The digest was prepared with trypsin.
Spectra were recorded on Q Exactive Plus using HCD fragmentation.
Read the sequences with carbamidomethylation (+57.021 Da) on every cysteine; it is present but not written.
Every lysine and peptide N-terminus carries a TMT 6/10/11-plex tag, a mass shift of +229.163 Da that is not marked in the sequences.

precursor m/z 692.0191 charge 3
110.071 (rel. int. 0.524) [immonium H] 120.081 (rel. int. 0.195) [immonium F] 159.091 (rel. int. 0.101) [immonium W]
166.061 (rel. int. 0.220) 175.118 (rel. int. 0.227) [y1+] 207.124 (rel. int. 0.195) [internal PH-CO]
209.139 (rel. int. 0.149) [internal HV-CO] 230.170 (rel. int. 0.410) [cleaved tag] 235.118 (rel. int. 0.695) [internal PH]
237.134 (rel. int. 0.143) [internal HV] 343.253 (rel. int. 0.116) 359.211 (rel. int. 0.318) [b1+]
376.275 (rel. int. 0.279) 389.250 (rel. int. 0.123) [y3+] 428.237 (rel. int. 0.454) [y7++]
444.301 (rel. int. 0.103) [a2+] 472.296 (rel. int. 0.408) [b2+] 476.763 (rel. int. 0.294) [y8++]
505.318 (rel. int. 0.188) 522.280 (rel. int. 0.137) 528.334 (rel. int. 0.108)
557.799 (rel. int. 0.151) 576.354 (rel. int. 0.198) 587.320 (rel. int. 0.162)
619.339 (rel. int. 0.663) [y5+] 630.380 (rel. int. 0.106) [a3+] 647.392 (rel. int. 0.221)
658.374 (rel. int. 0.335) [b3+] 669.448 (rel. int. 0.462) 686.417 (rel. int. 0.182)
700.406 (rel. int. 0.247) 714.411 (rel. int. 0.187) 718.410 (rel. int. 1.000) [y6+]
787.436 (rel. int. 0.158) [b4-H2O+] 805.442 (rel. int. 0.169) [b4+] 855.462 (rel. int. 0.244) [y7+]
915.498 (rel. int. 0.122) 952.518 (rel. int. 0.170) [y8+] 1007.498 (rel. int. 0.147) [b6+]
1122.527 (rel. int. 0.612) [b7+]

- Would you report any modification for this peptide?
  No, none.

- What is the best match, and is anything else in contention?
  ELWFSDDPHVTETLR
Estimated confidence: 99%
Alternative assignments: none